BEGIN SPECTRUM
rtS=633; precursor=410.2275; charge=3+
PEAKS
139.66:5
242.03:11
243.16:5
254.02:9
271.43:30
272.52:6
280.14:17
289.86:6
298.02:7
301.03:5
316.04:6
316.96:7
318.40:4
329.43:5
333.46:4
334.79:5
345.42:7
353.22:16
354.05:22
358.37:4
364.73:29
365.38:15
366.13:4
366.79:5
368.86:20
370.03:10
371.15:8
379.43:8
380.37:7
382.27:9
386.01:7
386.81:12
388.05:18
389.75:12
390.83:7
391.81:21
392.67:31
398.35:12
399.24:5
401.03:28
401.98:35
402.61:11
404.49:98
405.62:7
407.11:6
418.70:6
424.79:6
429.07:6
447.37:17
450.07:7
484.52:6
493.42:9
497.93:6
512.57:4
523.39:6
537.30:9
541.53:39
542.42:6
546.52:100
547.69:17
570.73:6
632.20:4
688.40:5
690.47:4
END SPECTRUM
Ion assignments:
- y3, 388.05
- y5^2, 280.14
- y7^2, 401.03
- y10^2, 546.52
- b4, 429.07
- b7^2, 364.73
- b10^2, 541.53
- y7-H2O^2, 391.81
- y10-H2O^2, 537.30
- prec-H2O^3, 404.49
Peptide: HFGSLEGLIQK [about even, 40%]
Neutral mass: 1227.661 Da

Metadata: The sample: organism: Glycine max. Enzyme used for proteolysis: trypsin. Spectrometer: LTQ Orbitrap. MS2 resolution: low (0.5 m/z tolerance).